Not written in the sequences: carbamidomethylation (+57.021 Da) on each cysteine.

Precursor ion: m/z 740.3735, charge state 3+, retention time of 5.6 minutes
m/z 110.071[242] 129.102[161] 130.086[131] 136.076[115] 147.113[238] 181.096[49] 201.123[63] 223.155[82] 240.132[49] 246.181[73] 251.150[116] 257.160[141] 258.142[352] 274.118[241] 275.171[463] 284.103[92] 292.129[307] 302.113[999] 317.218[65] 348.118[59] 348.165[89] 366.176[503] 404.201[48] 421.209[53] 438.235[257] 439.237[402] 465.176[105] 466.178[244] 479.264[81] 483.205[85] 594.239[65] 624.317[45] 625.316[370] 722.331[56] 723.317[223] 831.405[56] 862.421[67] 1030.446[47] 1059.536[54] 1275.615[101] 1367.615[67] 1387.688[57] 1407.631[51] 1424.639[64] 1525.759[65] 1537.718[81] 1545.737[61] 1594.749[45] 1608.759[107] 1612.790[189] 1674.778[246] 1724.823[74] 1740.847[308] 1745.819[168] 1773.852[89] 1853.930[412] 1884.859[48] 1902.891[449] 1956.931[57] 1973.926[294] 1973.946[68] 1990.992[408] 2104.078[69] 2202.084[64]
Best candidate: DLHIQSHISENRDEVEAVK, 0.99
PTMs: none; Intensity explained: 45%; Bond coverage: 15 of 18
What each peak is:
* 110.071 = imm H
* 129.102 = y1-H2O+
* 130.086 = y1-NH3+
* 147.113 = y1+
* 201.123 = a2+
* 223.155 = int. LH-CO
* 240.132 = b4++
* 246.181 = y2+
* 251.150 = int. LH
* 317.218 = y3+
* 348.165 = b3-H2O+
* 366.176 = b3+
* 479.264 = b4+
* 831.405 = b7+
* 862.421 = y15-NH3++
* 1059.536 = y9+
* 1275.615 = y11+
* 1525.759 = y13+
* 1545.737 = b13+
* 1612.790 = y14+
* 1674.778 = b14+
* 1740.847 = y15+
* 1773.852 = b15+
* 1853.930 = y16+
* 1902.891 = b16+
* 1973.926 = b17+
* 1990.992 = y17+
* 2104.078 = y18+

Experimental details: Sample conditions: material: cells. The enzyme used for digestion was trypsin. Source instrument: Orbitrap Fusion Lumos.